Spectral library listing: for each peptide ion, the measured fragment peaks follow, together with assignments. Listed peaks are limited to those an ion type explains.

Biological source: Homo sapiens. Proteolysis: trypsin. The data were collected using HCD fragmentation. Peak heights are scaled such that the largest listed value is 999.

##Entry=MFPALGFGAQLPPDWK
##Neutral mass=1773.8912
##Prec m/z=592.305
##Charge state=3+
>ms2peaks
120.081[125] imm. F
129.066[34] internal GA
169.097[54] internal PA
200.103[31] internal AQ
251.121[328] a2
257.125[43] internal GAQ
279.117[112] b2
282.181[54] internal PAL
310.140[129] internal PPD
321.666[74] y5^2
333.155[28] internal GFGA
333.192[213] y2
447.205[28] b4
448.219[34] y3
496.220[35] internal PPDW
543.293[58] internal PALGFG
545.272[118] y4
560.291[60] b5
617.312[73] b6
624.315[129] y5-H2O
642.326[999] y5
755.408[160] y6
764.383[30] b7
821.401[71] b8
866.441[46] y7-NH3
883.467[27] y7
1020.497[70] b10
END
How sure: 0.99

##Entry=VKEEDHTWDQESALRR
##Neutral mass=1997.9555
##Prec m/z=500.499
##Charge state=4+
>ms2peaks
110.072[999] imm. H
175.119[520] y1
301.692[329] y5^2
430.242[873] y7^2
487.757[414] y8^2
495.996[238] precursor-H2O^4
496.246[400] precursor-NH3^4
580.796[791] y9^2
591.273[650] y14^3
631.320[906] y10^2
633.971[777] y15^3
699.852[351] y11^2
700.354[376] y11^2 iso1
821.884[233] y13^2
END
How sure: 0.99

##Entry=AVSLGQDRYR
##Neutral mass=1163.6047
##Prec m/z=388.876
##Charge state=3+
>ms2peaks
112.087[13] imm. R-NH3
143.118[338] a2
171.113[102] b2
173.129[99] internal SL-CO
175.119[40] y1
201.124[24] internal SL
240.135[16] b3-H2O
247.646[58] y3^2
397.699[95] y6^2
454.241[69] y7^2
488.752[17] y8-H2O^2
489.245[17] y8-NH3^2
494.283[18] y3
497.758[999] y8^2
547.292[47] y9^2
592.285[20] y4-NH3
777.365[68] y6-NH3
END
How sure: 0.99

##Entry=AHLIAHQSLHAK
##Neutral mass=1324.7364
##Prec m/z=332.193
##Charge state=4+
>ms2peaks
110.072[999] imm. H
129.103[262] y1-H2O
130.087[125] y1-NH3
147.113[189] y1
181.109[207] a2
209.104[696] b2
218.151[176] y2
223.156[95] internal HL-CO
251.151[120] internal HL
314.433[380] y11^4
314.684[298] y11^4 iso1
322.188[270] b3
355.210[179] y3
410.724[193] y7^2
421.223[82] b8-NH3^2
435.273[144] b4
446.245[189] y8^2
502.788[78] y9^2
555.324[92] y5
666.362[83] y6-NH3
683.387[90] y6
END
How sure: 0.99